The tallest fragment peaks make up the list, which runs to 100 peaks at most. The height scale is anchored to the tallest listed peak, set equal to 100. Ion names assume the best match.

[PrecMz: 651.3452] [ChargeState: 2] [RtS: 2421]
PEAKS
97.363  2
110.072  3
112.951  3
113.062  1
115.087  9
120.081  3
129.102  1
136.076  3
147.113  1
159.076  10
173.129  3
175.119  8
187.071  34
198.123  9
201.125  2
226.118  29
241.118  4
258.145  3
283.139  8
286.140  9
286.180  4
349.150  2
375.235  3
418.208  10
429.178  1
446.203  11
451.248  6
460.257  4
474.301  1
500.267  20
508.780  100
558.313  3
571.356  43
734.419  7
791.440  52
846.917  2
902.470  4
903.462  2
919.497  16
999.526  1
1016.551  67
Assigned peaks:
imm Y 136.076
a(2) 159.076
int. VT-CO 173.129
y(1) 175.119
b(2) 187.071
int. PQ-CO 198.123
int. VT 201.125
int. PQ 226.118
a(3) 258.145
int. PQG 283.139
b(3) 286.140
int. QGY 349.150
y(3) 375.235
int. PQGY 446.203
y(8)-H2O^2 451.248
y(8)^2 460.257
y(4) 474.301
y(9)-NH3^2 500.267
y(9)^2 508.780
y(10)^2 558.313
y(5) 571.356
y(6) 734.419
y(7) 791.440
y(8)-NH3 902.470
y(8) 919.497
y(9)-NH3 999.526
y(9) 1016.551
Sequence: DAVPQGYPVTVR
How sure: 99%
Modifications: none
Elemental formula: C58H92N16O18
Precursor mass error: -1.3 ppm
Explained intensity: 91%
Bonds covered: 9 of 11
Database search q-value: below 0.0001
Neutral mass: 1300.676 Da

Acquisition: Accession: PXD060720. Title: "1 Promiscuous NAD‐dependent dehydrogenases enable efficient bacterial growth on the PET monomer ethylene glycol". The biological source of the sample is Paracoccus denitrificans SD1. Recorded for this sample: material: cells. The proteins had been digested by trypsin. The fragmentation method was HCD, and the measurements were made on Orbitrap Exploris 480.